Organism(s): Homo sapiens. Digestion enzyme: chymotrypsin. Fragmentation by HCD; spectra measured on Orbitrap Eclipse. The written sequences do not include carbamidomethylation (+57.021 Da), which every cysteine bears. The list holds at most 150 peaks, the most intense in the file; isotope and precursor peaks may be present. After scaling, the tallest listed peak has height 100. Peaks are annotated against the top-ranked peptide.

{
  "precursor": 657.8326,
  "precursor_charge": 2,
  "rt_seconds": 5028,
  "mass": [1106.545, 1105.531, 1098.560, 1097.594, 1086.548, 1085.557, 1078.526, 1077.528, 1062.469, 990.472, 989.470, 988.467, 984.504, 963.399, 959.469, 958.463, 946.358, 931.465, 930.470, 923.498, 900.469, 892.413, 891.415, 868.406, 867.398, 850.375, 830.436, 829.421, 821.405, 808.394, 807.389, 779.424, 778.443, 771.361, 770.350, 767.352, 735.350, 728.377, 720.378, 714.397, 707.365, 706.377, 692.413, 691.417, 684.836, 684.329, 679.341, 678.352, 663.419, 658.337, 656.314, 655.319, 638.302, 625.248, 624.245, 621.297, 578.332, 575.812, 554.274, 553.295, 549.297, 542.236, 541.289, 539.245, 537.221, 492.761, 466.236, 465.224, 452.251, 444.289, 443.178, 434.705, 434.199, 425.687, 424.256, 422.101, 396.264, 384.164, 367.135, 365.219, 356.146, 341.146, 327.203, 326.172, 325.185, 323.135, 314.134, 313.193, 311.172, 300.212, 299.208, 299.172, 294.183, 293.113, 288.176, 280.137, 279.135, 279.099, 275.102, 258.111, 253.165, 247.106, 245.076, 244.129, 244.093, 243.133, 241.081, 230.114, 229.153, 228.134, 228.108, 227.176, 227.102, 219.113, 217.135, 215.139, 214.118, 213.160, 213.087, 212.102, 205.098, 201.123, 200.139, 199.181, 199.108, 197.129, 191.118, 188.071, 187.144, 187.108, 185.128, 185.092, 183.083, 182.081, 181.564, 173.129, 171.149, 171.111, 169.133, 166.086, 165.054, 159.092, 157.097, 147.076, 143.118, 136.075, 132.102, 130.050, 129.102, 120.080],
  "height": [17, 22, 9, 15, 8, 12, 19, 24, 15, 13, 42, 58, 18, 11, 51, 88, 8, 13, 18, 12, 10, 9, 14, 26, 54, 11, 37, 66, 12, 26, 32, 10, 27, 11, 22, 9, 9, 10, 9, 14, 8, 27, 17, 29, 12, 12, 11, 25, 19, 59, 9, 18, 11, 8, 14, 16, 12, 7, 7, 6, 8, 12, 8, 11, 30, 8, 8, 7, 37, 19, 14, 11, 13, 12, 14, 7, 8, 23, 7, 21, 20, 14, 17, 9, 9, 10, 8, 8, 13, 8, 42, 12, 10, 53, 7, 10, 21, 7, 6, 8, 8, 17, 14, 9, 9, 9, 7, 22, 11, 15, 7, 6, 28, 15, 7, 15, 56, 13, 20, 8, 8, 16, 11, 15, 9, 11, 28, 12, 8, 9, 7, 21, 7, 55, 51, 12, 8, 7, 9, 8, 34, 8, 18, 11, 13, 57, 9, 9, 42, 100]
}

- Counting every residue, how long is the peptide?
  It has 13 residues.

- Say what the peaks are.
  m/z 182.08: y_1
m/z 537.22: y_4
m/z 624.25: y_5
m/z 891.42: y_8
m/z 988.47: y_9
m/z 157.10: b_2
m/z 214.12: b_3
m/z 327.20: b_4
m/z 424.26: b_5
m/z 578.33: b_7
m/z 691.42: b_8
m/z 778.44: b_9
m/z 293.11: y_2-18
m/z 129.10: a_2
m/z 299.21: a_4
m/z 396.26: a_5
m/z 663.42: a_8
m/z 228.13: internal GGL
m/z 314.13: internal SPE
m/z 325.19: internal GGLP
m/z 356.15: internal PEE
m/z 365.22: internal GLPP
m/z 443.18: internal SPEE
m/z 452.25: internal PPGLS
m/z 136.08: imm. Y
m/z 183.08: y_1 iso1
m/z 300.21: a_4 iso1
m/z 625.25: y_5 iso1
m/z 892.41: y_8 iso1
m/z 989.47: y_9 iso1
m/z 990.47: y_9 iso2

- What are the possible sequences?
    VGGLPPGLSPEEY: confident

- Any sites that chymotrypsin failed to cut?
  1: after L8.

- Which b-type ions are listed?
  b2, b3, b4, b5, b7, b8 and b9.

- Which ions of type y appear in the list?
  y1, y4, y5, y8 and y9.

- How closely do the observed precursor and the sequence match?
  Calc. m/z 657.8324, error +0.2 ppm.